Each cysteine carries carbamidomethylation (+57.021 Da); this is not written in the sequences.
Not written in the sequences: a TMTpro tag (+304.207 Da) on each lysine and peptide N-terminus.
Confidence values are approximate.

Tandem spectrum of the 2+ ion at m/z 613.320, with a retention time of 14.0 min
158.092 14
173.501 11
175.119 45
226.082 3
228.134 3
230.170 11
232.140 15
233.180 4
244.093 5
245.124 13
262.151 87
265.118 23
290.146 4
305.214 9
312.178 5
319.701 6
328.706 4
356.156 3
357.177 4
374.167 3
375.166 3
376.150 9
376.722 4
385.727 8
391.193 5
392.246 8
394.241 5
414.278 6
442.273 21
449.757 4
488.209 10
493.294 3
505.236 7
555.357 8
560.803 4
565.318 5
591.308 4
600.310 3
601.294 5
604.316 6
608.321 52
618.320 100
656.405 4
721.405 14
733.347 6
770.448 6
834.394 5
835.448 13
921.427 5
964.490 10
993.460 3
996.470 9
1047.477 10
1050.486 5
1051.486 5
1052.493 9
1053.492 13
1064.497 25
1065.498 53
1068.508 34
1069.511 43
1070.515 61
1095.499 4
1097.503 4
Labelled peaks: {"175.119": "y1", "262.151": "y2", "391.193": "y3", "505.236": "y4", "618.320": "y5", "733.347": "y6", "834.394": "y7", "392.246": "b1", "493.294": "b2", "608.321": "b3", "721.405": "b4", "835.448": "b5", "964.490": "b6", "158.092": "y1-NH3", "245.124": "y2-NH3", "374.167": "y3-NH3", "488.209": "y4-NH3", "600.310": "y5-H2O", "601.294": "y5-NH3", "604.316": "p-H2O²⁺", "226.082": "int. NE-H2O", "228.134": "int. LN", "244.093": "int. NE", "357.177": "int. LNE", "305.214": "cleaved tag"}
Rank 1: STDLNESR
Estimated probability: 99%
Elemental formula: C43[13C]7H85N13[15N]2O20
Theoretical neutral mass: 1224.6271 Da
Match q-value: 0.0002
Protein's organism: Rattus norvegicus
Measured neutral mass: 1224.625 Da

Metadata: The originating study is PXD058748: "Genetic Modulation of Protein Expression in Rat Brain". The sample derives from Rattus norvegicus. Experimental condition: material: whole brain. The enzyme used for digestion was trypsin. Fragment spectra were generated by HCD and measured on Orbitrap Fusion.